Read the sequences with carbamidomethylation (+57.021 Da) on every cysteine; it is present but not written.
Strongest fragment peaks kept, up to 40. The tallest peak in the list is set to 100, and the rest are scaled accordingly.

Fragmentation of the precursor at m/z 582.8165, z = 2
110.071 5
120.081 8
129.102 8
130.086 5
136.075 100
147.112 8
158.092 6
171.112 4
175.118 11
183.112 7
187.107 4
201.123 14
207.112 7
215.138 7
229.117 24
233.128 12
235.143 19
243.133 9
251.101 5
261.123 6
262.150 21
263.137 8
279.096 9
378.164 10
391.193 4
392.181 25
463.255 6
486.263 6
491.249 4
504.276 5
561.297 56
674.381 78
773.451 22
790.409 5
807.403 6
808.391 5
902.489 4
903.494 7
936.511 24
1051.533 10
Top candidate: none found

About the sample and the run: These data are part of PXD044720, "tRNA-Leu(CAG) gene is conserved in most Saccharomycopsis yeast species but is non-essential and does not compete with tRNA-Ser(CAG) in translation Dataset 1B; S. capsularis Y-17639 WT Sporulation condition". This sample is of Saccharomycopsis capsularis origin. Digestion: trypsin. The spectra were recorded on Q Exactive. Processing: isotope clusters collapsed and converted to charge 1; other peaks left as measured.